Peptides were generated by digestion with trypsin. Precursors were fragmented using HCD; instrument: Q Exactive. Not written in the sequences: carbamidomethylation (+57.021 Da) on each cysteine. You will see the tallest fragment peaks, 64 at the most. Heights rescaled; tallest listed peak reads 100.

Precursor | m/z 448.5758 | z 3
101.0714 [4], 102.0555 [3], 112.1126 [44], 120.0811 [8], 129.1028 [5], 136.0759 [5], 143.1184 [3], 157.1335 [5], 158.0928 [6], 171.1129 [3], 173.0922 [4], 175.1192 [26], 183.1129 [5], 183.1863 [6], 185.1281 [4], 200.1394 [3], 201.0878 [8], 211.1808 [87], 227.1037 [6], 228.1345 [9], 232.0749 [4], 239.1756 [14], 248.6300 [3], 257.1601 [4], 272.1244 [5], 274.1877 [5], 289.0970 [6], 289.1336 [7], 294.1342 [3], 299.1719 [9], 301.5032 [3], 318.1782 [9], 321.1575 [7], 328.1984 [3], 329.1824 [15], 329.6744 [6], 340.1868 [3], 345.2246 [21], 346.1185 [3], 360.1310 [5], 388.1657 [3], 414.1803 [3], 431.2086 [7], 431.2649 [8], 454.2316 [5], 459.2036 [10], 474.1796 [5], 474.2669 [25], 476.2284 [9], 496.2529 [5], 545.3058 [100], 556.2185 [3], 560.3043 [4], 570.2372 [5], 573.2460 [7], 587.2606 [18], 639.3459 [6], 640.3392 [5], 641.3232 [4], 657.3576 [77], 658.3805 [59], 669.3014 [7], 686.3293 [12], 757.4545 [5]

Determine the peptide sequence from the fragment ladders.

Precursor neutral mass is 1342.706 Da (m/z 448.5758, charge state 3+).

y-ion ladder, read starting at the C-terminus, from H2O plus a proton (19.018):
y1 175.1192: +156.1014 = R
y2 274.1877: +99.0685 = V
y3 345.2246: +71.0369 = A
y4 474.2669: +129.0423 = E
y5 545.3058: +71.0389 = A
y7 757.4545: +212.1487 = perhaps L/I + V (order unknown)
Delta (MH+ - last y): 586.26 = an unassigned stretch

The b ions, taken from the N-terminus, build up from a proton (1.007):
b2 228.1345: +227.1272 = perhaps A + R, or L/I + N, or Q + V (order unknown)
b3 299.1719: +71.0374 = A
b4 459.2036: +160.0317 = C(+57.02)
b5 587.2606: +128.0570 = Q
b6 686.3293: +99.0687 = V

Given the precursor mass, the b ion at 686.3293 and the y ion at 545.3058 break bonds that are 113.09 apart: L/I

What the steps support is [227.1272]ACQVLAEAVR; they leave the rest open. L = Leu or Ile.

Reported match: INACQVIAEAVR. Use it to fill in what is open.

227.1272 Da is IN, whose residues add up to 227.127.
Peptide mass: 1342.703 Da (calculated).

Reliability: 99%
Peak annotations:
175.1192 y1
274.1877 y2
345.2246 y3
474.2669 y4
545.3058 y5
757.4545 y7
228.1345 b2
299.1719 b3
459.2036 b4
587.2606 b5
686.3293 b6
158.0928 y1-NH3
257.1601 y2-NH3
328.1984 y3-NH3
570.2372 b5-NH3
669.3014 b6-NH3
200.1394 a2
431.2086 a4
143.1184 internal-AV-CO
157.1335 internal-IA-CO
171.1129 internal-AV
173.0922 internal-AE-CO
185.1281 internal-IA
201.0878 internal-AE
232.0749 internal-AC
272.1244 internal-AEA
289.0970 internal-CQ
346.1185 internal-NAC
360.1310 internal-ACQ
388.1657 internal-CQV
474.1796 internal-NACQ
101.0714 imm. Q
102.0555 imm. E